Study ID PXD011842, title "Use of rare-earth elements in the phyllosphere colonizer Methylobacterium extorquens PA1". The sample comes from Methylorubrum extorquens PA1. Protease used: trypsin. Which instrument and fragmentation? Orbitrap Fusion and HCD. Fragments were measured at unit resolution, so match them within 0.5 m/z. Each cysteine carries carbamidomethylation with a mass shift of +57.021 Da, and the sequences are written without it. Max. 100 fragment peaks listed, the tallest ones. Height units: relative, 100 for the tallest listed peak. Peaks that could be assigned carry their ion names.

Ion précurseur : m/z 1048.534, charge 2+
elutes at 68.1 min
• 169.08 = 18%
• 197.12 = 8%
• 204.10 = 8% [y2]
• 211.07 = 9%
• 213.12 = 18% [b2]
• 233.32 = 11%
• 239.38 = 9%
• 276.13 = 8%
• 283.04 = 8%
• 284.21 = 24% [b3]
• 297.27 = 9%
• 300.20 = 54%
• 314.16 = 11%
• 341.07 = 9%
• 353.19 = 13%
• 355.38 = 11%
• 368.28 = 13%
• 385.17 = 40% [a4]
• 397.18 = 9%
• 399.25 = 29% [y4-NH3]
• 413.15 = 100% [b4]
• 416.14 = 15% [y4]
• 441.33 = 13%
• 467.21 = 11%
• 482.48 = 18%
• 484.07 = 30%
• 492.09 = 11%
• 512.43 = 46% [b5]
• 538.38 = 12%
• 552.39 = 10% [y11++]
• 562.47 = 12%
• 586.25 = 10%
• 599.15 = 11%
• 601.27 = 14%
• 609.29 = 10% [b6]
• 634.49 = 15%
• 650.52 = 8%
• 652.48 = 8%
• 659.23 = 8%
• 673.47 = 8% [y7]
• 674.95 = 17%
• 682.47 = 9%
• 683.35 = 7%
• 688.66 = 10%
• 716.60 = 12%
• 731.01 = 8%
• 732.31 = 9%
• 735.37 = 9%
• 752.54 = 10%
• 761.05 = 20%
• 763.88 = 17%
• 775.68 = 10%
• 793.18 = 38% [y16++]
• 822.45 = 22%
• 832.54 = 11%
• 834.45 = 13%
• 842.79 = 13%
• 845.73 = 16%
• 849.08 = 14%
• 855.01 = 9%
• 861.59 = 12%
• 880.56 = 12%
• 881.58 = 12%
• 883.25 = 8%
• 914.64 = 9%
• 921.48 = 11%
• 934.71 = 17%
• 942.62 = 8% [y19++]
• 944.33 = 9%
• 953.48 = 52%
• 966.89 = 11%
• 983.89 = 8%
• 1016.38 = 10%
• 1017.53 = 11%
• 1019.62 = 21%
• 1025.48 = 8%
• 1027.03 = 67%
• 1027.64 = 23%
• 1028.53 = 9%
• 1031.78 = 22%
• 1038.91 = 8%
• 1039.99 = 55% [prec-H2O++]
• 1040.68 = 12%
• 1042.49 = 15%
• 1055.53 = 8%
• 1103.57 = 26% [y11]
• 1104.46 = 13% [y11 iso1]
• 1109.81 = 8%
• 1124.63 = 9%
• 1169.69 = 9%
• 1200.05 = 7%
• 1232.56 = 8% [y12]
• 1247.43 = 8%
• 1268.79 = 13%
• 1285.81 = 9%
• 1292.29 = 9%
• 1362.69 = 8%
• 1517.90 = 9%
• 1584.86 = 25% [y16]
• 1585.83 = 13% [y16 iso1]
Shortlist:
1) VLAEVPVGVEPEGM[Oxidation]GLSPDGK | 99%
Monoisotopic mass: 2095.0507 Da; Matched intensity: 31%; Cleavages seen: 10 of 20; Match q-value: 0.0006